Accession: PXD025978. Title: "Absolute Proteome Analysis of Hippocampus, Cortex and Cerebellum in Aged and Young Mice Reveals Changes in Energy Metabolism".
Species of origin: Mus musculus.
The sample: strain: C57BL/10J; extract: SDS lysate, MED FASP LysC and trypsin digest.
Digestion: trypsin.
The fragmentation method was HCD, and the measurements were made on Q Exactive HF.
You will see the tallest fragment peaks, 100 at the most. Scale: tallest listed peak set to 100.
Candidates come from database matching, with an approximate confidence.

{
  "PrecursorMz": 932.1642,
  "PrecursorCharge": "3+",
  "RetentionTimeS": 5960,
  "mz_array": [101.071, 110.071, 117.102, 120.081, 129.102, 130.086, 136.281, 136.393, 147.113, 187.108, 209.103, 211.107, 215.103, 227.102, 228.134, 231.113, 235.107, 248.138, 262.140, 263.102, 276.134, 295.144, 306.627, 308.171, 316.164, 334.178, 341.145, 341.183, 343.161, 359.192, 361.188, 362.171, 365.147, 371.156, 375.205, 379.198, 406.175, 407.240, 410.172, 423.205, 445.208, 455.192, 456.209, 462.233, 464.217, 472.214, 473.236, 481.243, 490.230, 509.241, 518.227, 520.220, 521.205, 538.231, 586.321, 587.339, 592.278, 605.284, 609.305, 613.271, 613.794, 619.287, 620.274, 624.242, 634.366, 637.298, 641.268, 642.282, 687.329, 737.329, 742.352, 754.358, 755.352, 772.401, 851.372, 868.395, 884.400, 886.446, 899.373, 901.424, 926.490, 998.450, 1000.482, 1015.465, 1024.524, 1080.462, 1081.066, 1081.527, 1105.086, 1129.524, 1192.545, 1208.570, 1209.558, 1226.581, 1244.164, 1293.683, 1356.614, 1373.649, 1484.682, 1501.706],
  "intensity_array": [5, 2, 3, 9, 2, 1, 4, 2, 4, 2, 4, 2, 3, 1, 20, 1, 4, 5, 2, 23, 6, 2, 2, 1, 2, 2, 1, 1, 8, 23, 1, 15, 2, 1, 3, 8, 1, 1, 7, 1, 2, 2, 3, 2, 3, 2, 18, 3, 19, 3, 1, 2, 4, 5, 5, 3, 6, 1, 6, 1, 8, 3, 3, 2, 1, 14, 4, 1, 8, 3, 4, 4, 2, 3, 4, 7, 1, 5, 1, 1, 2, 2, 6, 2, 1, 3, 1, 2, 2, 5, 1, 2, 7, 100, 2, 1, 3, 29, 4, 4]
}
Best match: HAVVNLINYQDDAELATRAIPELTK, 90%
PTMs: none
Molecular formula: C123H200N34O40
Calculated monoisotopic mass: 2793.4661 Da
Explained intensity: 6%
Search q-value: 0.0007
Protein: Catenin beta-1 (Ctnnb1, Q02248)
Position in protein: 134-158
Measured neutral mass: 2793.471 Da
Stretches of unproven order: H1-A2, N5-L6, N8-I20, P21-T24
What each peak is:
- 101.071: Q immonium
- 209.103: b_2
- 147.113: y_1
- 587.339: y_5
- 110.071: H immonium
- 129.102: y_1-H2O
- 926.490: precursor-NH3+++
- 1244.164: y_22++
- 130.086: y_1-NH3
- 1293.683: y_23++
- 308.171: b_3
- 1024.524: y_18++
- 407.240: b_4
- 634.366: b_6
- 1081.066: y_19++
Likely co-fragmented peptide: FDVQFPENNWINPDK (2+, m/z 931.94): y_2 262.140, b_2 263.102, y_3 359.192, b_3 362.171, y_4 473.236, b_4 490.230, y_5 586.321, b_5 637.298, y_6 772.401, y_7 886.446, y_8 1000.482, y_9 1129.524, y_10 1226.581, y_11 1373.649, y_12 1501.706